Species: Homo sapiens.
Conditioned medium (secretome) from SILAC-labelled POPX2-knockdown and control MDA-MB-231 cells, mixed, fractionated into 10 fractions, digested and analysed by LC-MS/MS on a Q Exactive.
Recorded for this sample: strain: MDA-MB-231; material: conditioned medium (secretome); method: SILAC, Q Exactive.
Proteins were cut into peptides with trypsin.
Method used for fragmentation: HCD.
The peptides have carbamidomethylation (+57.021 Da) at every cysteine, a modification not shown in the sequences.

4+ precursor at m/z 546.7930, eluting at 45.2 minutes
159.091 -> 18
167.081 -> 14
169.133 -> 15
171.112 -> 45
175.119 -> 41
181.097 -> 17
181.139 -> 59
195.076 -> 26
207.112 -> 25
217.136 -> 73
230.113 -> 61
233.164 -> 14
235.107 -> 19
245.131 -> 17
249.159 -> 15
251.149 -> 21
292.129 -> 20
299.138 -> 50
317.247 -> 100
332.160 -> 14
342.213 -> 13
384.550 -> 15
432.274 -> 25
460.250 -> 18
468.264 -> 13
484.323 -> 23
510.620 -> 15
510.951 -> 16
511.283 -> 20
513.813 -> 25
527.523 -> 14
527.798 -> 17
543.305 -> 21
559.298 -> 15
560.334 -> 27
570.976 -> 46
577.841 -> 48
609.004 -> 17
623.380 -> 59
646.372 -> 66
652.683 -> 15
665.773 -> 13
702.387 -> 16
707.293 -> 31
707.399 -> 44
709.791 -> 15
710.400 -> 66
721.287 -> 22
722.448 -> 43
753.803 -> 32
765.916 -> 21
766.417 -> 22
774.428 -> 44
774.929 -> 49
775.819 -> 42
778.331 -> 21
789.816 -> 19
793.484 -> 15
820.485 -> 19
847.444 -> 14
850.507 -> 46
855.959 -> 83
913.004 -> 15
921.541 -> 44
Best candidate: TQMIYQQHQSWLRPVLR
Assignment confidence: very high, 99%
PTMs: none
Chemical formula: C98H154N30O25S
Mass error: +0.3 ppm
Intensity explained: 34%
Backbone bonds with an ion: 9 of 16
Precursor neutral mass: 2183.143 Da
Assignments:
159.091,W immonium
175.119,y1
230.113,b2
484.323,y4
513.813,y8++
543.305,int. SWLR
570.976,y13+++
577.841,y9++
646.372,y10++
710.400,y11++
765.916,y12-NH3++
766.417,y12-NH3++ isotope
774.428,y12++
774.929,y12++ isotope
847.444,y13-NH3++
855.959,y13++